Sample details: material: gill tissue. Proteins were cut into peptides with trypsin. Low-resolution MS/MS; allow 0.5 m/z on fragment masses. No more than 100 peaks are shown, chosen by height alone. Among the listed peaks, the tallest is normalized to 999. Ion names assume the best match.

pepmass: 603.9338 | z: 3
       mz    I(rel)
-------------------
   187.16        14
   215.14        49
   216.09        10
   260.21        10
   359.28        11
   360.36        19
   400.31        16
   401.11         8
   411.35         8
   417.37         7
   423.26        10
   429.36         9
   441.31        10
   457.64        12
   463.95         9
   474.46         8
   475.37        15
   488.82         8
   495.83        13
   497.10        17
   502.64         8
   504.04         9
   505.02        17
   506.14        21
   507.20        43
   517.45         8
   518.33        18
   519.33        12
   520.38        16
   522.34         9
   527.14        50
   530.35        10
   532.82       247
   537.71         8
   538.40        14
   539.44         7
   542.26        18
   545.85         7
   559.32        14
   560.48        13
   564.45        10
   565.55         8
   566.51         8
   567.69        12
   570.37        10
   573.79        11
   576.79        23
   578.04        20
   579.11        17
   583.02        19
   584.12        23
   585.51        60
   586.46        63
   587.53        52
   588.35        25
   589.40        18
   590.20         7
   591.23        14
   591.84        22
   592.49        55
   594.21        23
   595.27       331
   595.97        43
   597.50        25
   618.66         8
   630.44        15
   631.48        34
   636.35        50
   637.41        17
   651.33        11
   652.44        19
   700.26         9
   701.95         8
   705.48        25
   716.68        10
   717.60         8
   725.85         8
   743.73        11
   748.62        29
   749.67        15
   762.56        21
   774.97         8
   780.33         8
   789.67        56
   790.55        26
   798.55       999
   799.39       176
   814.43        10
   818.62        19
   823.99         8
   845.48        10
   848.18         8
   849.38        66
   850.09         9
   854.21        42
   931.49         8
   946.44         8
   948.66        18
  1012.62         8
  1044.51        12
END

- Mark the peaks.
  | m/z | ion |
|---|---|
| 215.14 | b2 |
| 507.20 | y4 |
| 532.82 | y13³⁺ |
| 636.35 | y5 |
| 637.41 | y5 13C |
| 705.48 | y11-H2O²⁺ |
| 798.55 | y13²⁺ |

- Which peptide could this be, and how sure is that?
  - ITPAHDFNDYEM(ox)GQR (near certain)

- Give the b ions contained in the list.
  b2.

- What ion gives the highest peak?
  The identity of the m/z 798.55 peak is y13²⁺: the last 13 residues (PAHDFNDYEMGQR), charge 2+.

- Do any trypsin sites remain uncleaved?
  Zero.

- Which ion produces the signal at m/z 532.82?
  The peak at m/z 532.82 is y13³⁺: the last 13 residues (PAHDFNDYEMGQR), charge 3+.